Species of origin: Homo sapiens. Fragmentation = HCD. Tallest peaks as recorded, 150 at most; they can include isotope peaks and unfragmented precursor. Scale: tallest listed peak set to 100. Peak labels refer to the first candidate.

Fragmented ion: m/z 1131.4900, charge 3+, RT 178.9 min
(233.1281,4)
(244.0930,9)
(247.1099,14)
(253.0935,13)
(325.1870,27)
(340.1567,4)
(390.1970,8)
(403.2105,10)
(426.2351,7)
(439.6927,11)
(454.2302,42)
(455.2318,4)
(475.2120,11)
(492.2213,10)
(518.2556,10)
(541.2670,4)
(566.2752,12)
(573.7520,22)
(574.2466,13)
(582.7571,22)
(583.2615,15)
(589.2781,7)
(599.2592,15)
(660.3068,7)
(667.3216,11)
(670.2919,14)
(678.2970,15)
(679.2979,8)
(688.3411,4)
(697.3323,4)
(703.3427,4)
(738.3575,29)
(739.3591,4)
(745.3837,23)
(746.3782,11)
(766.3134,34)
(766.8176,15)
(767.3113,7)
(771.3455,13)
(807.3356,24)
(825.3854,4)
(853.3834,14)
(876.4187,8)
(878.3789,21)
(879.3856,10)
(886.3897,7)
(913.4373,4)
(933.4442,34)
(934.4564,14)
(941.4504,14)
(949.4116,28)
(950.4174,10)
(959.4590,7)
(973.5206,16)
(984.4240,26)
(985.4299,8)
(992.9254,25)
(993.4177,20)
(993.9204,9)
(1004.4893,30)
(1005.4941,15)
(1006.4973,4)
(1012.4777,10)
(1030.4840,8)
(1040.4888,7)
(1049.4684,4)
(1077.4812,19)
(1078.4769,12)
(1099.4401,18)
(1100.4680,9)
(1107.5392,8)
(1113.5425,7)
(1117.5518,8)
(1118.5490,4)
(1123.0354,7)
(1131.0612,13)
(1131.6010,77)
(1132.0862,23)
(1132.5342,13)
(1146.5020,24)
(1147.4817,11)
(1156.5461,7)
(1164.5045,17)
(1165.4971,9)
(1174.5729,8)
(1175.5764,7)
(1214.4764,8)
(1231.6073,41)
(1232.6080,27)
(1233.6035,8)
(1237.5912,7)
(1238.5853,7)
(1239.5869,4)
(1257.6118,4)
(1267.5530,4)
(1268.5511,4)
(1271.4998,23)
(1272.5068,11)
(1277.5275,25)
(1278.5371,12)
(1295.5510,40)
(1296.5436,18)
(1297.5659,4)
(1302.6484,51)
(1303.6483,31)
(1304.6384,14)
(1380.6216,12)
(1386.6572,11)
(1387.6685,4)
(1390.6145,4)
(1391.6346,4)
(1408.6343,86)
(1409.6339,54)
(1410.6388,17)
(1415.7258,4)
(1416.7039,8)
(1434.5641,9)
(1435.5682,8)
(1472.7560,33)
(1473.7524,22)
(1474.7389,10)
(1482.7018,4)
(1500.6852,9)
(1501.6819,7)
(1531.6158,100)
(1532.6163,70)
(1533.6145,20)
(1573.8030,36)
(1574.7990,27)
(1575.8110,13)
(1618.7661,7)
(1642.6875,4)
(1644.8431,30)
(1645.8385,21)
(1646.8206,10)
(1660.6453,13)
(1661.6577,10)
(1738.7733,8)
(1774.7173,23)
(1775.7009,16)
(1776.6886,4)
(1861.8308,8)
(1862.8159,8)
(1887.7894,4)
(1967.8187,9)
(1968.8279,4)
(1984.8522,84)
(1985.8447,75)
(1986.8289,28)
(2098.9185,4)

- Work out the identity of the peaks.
  247.1099 y2 | 403.2105 y3 | 566.2752 y4 | 667.3216 y5 | 738.3575 y6 | 853.3834 y7 | 984.4240 y8 | 1099.4401 y9 | 1214.4764 y10 | 1271.4998 y11 | 1434.5641 y12 | 1531.6158 y13 | 766.3134 y13(2+) | 1660.6453 y14 | 1774.7173 y15 | 1887.7894 y16 | 1984.8522 y17 | 992.9254 y17(2+) | 1049.4684 y18(2+) | 253.0935 b2 | 492.2213 b5 | 678.2970 b6 | 807.3356 b7 | 878.3789 b8 | 439.6927 b8(2+) | 949.4116 b9 | 475.2120 b9(2+) | 1077.4812 b10 | 1164.5045 b11 | 582.7571 b11(2+) | 1295.5510 b12 | 1408.6343 b13 | 1618.7661 b15 | 1861.8308 b17 | 1967.8187 y17-17 | 1146.5020 b11-18 | 1147.4817 b11-17 | 573.7520 b11-18(2+) | 574.2466 b11-17(2+) | 1277.5275 b12-18 | 1390.6145 b13-18 | 1267.5530 a12 | 244.0930 internal NE | 325.1870 internal PIN | 454.2302 internal PINE | 455.2318 internal PINE+i | 583.2615 b11(2+)+i | 679.2979 b6+i | 739.3591 y6+i | 766.8176 y13(2+)+i | 879.3856 b8+i | 950.4174 b9+i | 985.4299 y8+i | 1078.4769 b10+i | 1268.5511 a12+i | 1272.5068 y11+i | 1278.5371 b12-18+i | 1296.5436 b12+i | 1409.6339 b13+i | 1410.6388 b13+2i | 1435.5682 y12+i | 1532.6163 y13+i | 1533.6145 y13+2i | 1661.6577 y14+i | 1968.8279 y17-17+i | 1985.8447 y17+i

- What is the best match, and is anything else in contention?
  HDPAAWEAAQSMIPINEPYGDDMDATYRPM, probability 99%

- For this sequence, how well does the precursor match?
  The m/z calculates to 1131.4934, so the error is -3.0 ppm.